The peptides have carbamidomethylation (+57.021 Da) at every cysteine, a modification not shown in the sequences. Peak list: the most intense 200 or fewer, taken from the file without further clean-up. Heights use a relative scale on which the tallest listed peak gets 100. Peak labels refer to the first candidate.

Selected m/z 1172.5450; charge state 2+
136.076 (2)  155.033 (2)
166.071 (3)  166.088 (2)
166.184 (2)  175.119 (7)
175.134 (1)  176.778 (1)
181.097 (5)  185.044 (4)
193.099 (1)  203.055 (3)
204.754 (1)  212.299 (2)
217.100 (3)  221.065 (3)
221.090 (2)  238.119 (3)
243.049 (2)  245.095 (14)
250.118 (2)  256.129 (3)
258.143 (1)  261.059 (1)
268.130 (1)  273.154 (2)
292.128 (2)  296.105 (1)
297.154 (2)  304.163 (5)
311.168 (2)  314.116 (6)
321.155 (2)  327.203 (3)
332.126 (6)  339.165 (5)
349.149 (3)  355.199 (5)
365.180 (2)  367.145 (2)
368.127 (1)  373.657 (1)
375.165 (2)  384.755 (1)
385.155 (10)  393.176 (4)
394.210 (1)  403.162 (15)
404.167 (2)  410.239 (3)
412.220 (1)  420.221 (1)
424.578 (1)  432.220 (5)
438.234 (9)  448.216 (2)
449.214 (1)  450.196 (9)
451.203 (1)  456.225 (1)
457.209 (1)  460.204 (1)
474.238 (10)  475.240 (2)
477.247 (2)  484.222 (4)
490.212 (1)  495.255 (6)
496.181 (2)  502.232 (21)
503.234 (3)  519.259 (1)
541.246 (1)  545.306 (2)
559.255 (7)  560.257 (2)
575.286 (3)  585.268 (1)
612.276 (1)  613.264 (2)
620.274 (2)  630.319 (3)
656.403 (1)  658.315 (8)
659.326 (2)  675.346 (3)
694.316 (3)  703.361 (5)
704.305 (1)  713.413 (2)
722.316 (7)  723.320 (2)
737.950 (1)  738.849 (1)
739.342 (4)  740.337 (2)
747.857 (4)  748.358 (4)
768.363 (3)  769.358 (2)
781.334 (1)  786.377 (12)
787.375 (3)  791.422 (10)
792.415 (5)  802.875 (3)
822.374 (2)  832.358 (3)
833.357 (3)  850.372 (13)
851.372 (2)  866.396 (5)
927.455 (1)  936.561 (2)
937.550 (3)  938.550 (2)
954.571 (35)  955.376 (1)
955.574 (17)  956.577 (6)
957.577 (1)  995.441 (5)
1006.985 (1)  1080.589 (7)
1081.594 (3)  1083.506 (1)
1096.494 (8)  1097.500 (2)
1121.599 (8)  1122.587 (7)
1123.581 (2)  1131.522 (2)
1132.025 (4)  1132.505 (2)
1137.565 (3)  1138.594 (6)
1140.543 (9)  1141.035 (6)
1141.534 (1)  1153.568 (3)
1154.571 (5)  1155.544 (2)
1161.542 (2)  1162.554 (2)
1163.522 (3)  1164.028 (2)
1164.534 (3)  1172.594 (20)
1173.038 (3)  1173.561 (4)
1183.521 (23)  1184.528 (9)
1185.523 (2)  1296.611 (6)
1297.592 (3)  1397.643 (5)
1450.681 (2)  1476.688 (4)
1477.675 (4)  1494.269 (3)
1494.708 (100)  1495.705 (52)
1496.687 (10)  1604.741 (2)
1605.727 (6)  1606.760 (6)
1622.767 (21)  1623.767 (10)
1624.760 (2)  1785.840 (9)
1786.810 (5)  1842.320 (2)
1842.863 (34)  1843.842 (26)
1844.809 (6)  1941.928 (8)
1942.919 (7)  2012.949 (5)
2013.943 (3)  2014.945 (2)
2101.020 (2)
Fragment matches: 1494.71 = y13+; 1495.71 = y13+ 13C; 1842.86 = y16+; 1183.52 = y10+; 502.23 = b5+; 1622.77 = y14+; 403.16 = b4+; 245.10 = b2+; 850.37 = b8+; 786.38 = b8-CH4SO+; 1623.77 = y14+ 13C; 474.24 = a5+; 385.16 = b4-H2O+; 1785.84 = y15+; 1140.54 = prec-CH4SO++; 438.23 = b5-CH4SO+; 1184.53 = y10+ 13C; 1096.49 = y9+; 1941.93 = y17+; 658.32 = b7-CH4SO+; 559.26 = b6+; 722.32 = b7+; 1942.92 = y17+ 13C; 175.12 = y1+; 1605.73 = y14-NH3+; 1296.61 = y11+; 332.13 = b3+; 1141.04 = prec-CH4SO++ 13C; 495.26 = b6-CH4SO+; 314.12 = b3-H2O+; 304.16 = y2+; 355.20 = internal PSAV; 181.10 = b2-CH4SO+; 432.22 = y3+; 703.36 = y6+; 1397.64 = y12+; 995.44 = y8+; 866.40 = y7+; 339.17 = b4-CH4SO+; 2012.95 = y18+; 739.34 = y13-NH3++; 484.22 = b5-H2O+; 1476.69 = y13-H2O+; 748.36 = y13++ 13C; 747.86 = y13++; 832.36 = b8-H2O+; 503.23 = b5+ 13C; 1163.52 = prec-H2O++; 787.38 = b8-CH4SO+ 13C; 349.15 = internal GYQ; 802.88 = y14-H2O++; 238.12 = internal PSA-H2O; 256.13 = internal PSA; 575.29 = internal PSAVGY; 2013.94 = y18+ 13C; 1164.53 = prec-H2O++ 13C2; 217.10 = a2+; 833.36 = b8-H2O+ 13C; 851.37 = b8+ 13C; 1164.03 = prec-H2O++ 13C; 136.08 = Imm-Y; 1097.50 = y9+ 13C; 1624.76 = y14+ 13C2; 475.24 = a5+ 13C; 545.31 = y4+; 448.22 = internal VGYQ; 723.32 = b7+ 13C; 1604.74 = y14-H2O+; 404.17 = b4+ 13C; 2014.95 = y18+ 13C2; 560.26 = b6+ 13C; 221.09 = internal GY; 1185.52 = y10+ 13C2; 1161.54 = b11+; 1162.55 = b11+ 13C; 292.13 = internal YQ; 541.25 = b6-H2O+; 1141.53 = prec-CH4SO++ 13C2; 1006.99 = y18++; 704.31 = b7-H2O+; 258.14 = internal SAV; 268.13 = b3-CH4SO+; 738.85 = y13-H2O++; 193.10 = internal GY-CO; 412.22 = internal PSAVG
Sequence: M[+15.9949]PSAVGYQPTLSTEM[+31.9898]GTLQER
Match confidence: likely, 80%
Runners-up: MP[+15.9949]SAVGYQPTLSTEM[+31.9898]GTLQER [long shot, 10%]
Positional isomers that this scan does not fully resolve.
Source protein: ATP synthase subunit beta, chloroplastic (atpB, P19366); Protein positions: 292-312; Neutral mass: 2343.075 Da

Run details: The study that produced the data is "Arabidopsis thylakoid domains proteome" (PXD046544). This sample is of Arabidopsis thaliana origin. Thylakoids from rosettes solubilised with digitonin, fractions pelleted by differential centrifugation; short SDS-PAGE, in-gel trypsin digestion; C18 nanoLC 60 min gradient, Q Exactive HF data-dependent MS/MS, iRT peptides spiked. The sample: strain: Col-0; genotype: wild type; material: thylakoid grana fraction. Enzyme used for proteolysis: trypsin. The fragments were produced by HCD.